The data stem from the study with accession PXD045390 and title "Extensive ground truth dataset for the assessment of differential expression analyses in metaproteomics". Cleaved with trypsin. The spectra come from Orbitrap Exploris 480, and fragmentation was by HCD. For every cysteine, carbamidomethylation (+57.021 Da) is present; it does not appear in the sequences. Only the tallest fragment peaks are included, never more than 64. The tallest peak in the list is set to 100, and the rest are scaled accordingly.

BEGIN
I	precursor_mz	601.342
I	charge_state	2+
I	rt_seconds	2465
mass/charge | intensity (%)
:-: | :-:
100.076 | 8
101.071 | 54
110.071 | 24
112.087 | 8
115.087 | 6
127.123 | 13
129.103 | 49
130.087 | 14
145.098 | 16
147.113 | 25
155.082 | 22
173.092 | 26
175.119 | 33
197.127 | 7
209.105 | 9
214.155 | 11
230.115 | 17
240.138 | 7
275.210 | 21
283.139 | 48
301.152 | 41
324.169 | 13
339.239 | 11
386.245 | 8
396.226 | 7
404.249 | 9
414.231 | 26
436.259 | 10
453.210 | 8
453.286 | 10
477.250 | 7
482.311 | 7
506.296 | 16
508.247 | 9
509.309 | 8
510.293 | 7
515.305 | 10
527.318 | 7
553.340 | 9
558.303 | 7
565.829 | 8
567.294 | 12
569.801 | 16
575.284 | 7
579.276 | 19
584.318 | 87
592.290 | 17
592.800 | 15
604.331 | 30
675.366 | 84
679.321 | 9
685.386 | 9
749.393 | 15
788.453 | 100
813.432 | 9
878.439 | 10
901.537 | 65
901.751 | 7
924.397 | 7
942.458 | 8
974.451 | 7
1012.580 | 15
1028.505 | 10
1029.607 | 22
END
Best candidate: ATQLLAAEEKK (confidence 99%)
Matched intensity: 61% | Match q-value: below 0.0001 | Precursor neutral mass: 1200.669 Da | Order not shown by the fragments: A7-E8
Fragment ions: 101.071 imm Q | 129.103 y1-H2O | 130.087 y1-NH3 | 145.098 a2 | 147.113 y1 | 155.082 b2-H2O | 173.092 b2 | 230.115 internal TQ | 275.210 y2 | 283.139 b3-H2O | 301.152 b3 | 386.245 y3-H2O | 396.226 b4-H2O | 404.249 y3 | 414.231 b4 | 506.296 y9-H2O++ | 509.309 b5-H2O | 510.293 b5-NH3 | 515.305 y9++ | 527.318 b5 | 565.829 y10++ | 604.331 y5 | 675.366 y6 | 788.453 y7 | 901.537 y8 | 1012.580 y9-NH3 | 1029.607 y9